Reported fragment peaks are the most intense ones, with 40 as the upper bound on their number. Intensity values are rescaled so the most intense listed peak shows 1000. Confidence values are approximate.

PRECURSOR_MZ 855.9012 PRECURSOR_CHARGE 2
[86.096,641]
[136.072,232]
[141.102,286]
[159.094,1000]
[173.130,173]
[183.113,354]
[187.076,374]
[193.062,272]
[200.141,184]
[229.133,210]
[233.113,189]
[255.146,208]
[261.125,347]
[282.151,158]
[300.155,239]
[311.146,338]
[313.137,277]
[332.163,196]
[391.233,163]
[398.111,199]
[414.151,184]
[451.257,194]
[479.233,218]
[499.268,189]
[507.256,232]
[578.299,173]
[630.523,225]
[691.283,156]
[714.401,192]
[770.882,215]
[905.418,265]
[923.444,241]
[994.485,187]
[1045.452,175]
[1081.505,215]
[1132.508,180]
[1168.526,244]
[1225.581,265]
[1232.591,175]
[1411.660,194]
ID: APYFVIDTIAEDDNK
Est. probability: 90%
Mods: none | Elemental formula: C77H115N17O27 | Matched intensity: 23% | From protein: Uncharacterized protein LOC100576159 (LOC100576159, A0A7M7MV21) | Residues: 670-684 | Protein's organism: Apis mellifera | Precursor neutral mass: 1709.788 Da | Stretches of unproven order: A1-Y3, I6-D7, T8-I9, A10-K15
Peaks accounted for: {"y6+": 691.283, "y8+": 905.418, "y11+": 1232.591, "b3+": 332.163, "b4+": 479.233, "b5+": 578.299, "a2+": 141.102, "int(PYFV)": 507.256, "imm L/I": 86.096}

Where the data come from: The sample originates from Apis mellifera. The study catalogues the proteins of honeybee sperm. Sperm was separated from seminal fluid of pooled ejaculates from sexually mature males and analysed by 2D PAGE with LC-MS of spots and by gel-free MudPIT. Recorded for this sample: material: sperm; time: adult male, 2-3 weeks after emergence; method: MudPIT, strong cation exchange then C18, Agilent QTOF. Digest: trypsin.